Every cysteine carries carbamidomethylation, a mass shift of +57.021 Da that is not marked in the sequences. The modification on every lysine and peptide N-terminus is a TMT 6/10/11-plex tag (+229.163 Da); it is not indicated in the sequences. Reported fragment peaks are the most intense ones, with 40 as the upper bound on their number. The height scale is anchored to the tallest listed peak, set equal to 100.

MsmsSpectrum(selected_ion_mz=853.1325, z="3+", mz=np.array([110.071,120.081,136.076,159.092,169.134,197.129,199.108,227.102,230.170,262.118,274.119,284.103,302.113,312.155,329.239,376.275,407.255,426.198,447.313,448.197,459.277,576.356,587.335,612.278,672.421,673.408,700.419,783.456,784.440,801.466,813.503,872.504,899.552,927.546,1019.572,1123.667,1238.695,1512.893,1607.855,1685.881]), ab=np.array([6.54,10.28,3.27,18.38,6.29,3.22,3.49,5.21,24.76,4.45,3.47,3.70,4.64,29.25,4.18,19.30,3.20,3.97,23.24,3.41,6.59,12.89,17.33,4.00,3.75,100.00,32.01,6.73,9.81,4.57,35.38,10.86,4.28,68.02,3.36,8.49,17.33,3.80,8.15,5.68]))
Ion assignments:
mz,ion
376.275,y1
447.313,y2
576.356,y3
673.408,y4
801.466,y5
872.504,y6
1019.572,y7
459.277,b2
587.335,b3
700.419,b4
813.503,b5
927.546,b6
1123.667,b8
1238.695,b9
1685.881,b12
783.456,y5-H2O
784.440,y5-NH3
672.421,a4
899.552,a6
169.134,internal PV-CO
197.129,internal PV
199.108,internal PE-CO
227.102,internal PE
262.118,internal NF
274.119,internal DW-CO
302.113,internal DW
312.155,internal PVD
426.198,internal NPVD
448.197,internal WNF
612.278,internal PVDWN
120.081,imm F
159.092,imm W
230.170,cleaved tag
Peptide: TQQLLNPVDWNFAQPEAK (prob. 99%)
Modified residues: only the fixed ones
Molecular formula: C111[13C]8H183N27[15N]2O33
Calculated monoisotopic mass: 2556.3742 Da
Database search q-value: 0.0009
Protein match: Protein CLN8 (CLN8, Q9UBY8)
Position in protein: 254-271
Neutral mass: 2556.376 Da
Residues whose order the peaks leave open: T1-Q2, P7-V8, W10-N11

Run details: Source organism: Homo sapiens. Conditions of this sample: material: esophageal biopsy; multiplexed: Barrett's esophagus, paired adjacent normal and non-Barrett's control biopsies. Digestion was done with trypsin. Measurements were performed with Q Exactive HF-X as the instrument. Charge deconvolution was applied to those fragments whose charge was readable.